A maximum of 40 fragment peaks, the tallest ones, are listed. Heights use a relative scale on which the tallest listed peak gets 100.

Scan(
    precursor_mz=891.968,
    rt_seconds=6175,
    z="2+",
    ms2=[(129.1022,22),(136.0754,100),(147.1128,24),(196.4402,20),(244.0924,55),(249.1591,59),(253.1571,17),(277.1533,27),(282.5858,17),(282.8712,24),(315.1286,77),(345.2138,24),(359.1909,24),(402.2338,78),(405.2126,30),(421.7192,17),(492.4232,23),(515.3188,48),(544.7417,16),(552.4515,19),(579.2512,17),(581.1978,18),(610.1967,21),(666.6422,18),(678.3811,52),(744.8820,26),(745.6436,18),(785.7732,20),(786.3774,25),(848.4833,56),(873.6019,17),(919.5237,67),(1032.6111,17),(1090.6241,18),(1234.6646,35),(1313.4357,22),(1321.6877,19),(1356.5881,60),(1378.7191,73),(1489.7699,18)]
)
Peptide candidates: {"YLQGSDSIAGIYLGPTK": "99%"}
Matched intensity: 57%; Bonds covered: 12 of 16; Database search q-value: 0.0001; Protein match: Plectin b (LOC115567390, A0A671WSJ2); Position in protein: 3394-3410; Observed mass: 1781.921 Da
Matched peaks: {"147.1128": "y1", "345.2138": "y3", "402.2338": "y4", "515.3188": "y5", "678.3811": "y6", "848.4833": "y8", "919.5237": "y9", "1032.6111": "y10", "1234.6646": "y12", "1321.6877": "y13", "1378.7191": "y14", "277.1533": "b2", "405.2126": "b3", "129.1022": "y1-18", "744.8820": "y15-18^2", "249.1591": "a2", "136.0754": "imm Y"}

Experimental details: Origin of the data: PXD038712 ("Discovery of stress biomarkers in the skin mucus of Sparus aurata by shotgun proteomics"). Material from Sparus aurata was analysed. The sample: material: skin mucus; treatment: hypoxia. Proteins were proteolysed with trypsin. MS used: Q Exactive.